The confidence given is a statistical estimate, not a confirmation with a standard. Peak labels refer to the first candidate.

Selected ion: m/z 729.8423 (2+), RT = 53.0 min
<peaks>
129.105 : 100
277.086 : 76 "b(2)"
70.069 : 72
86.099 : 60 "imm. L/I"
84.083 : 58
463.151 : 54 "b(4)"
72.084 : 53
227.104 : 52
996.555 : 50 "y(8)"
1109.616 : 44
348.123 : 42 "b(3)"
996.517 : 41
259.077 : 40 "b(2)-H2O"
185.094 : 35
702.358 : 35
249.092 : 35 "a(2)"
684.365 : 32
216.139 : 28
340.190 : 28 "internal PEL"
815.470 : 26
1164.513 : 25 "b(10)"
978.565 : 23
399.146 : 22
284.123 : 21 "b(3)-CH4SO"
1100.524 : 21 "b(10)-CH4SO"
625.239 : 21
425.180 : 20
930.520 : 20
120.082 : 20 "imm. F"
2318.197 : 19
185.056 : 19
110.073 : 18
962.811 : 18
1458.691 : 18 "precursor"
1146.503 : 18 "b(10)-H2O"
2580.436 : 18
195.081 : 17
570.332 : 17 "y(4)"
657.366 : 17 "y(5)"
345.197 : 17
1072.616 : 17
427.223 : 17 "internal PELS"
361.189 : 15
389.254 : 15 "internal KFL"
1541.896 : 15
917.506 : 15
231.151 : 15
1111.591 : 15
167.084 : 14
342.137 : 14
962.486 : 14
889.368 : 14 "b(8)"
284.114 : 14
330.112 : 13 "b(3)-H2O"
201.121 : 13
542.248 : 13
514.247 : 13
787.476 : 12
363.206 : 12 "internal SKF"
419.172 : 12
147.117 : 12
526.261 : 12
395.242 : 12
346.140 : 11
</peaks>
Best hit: M[Oxidation]EADPELSKFLY
Assignment confidence: fairly confident, 90%
Modified residues: oxidation on M1
Molecular formula: C66H99N13O22S
Monoisotopic mass: 1457.6748 Da
Mass error: -3.3 ppm
Share of listed intensity explained: 37%
Protein match: U5 small nuclear ribonucleoprotein 200 kDa helicase (SNRNP200, O75643)
Location: 350-361
Organism: Homo sapiens
Neutral mass: 1457.670 Da
Order taken from the database: M1-E2, P5-L7, K9-F10, L11-Y12

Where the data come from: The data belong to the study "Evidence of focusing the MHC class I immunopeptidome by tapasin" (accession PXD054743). The sample material stems from Homo sapiens. Sample conditions: strain: LCL 721.220; material: B-lymphoblast cell line; genotype: HLA-B*44:02 with tapasin; extract: MHC class I immunoaffinity purified peptides, acid eluted; fraction: 8. Measurement was carried out with no protease digestion. The peptides were measured on TripleTOF 5600.